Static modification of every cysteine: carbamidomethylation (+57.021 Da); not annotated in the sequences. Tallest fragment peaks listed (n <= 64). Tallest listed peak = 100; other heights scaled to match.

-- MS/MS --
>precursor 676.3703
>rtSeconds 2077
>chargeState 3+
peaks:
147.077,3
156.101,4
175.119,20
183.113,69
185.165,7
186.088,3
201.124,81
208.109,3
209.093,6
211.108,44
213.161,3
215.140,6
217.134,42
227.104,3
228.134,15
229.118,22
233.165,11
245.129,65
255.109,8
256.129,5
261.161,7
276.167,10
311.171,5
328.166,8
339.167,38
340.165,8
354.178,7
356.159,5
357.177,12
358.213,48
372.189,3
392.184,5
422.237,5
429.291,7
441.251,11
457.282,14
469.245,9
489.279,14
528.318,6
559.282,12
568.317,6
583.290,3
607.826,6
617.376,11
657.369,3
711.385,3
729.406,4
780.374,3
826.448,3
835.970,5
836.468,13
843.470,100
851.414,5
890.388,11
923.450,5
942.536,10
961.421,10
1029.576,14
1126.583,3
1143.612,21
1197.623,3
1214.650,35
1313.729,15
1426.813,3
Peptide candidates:
1. EVQPFLVANSVPEKGKER 0.99
Molecular formula: C90H147N25O28 | Theoretical neutral mass: 2026.0847 Da | Mass error: +2.1 ppm | Share of listed intensity explained: 74% | Measured neutral mass: 2026.089 Da
Fragment ions: 175.12 y1 | 489.28 y4 | 617.38 y5 | 843.47 y7 | 422.24 y7++ | 942.54 y8 | 1029.58 y9 | 1143.61 y10 | 1214.65 y11 | 607.83 y11++ | 1313.73 y12 | 657.37 y12++ | 1426.81 y13 | 835.97 y15++ | 229.12 b2 | 357.18 b3 | 826.45 y7-NH3 | 1126.58 y10-NH3 | 1197.62 y11-NH3 | 211.11 b2-H2O | 339.17 b3-H2O | 583.29 b5-H2O | 201.12 a2 | 185.17 internal-LV-CO | 186.09 internal-AN | 209.09 internal-PE-H2O | 213.16 internal-LV | 217.13 internal-PF-CO | 227.10 internal-PE | 228.13 internal-VQ | 233.17 internal-FL-CO | 245.13 internal-PF | 261.16 internal-FL | 358.21 internal-PFL | 372.19 internal-VANS | 457.28 internal-PFLV | 528.32 internal-PFLVA

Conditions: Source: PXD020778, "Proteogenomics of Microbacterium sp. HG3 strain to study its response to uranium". Species of origin: Microbacterium sp. Recorded for this sample: strain: HG3. Proteins were subjected to digestion with trypsin. Mass spectrometer: Q Exactive HF.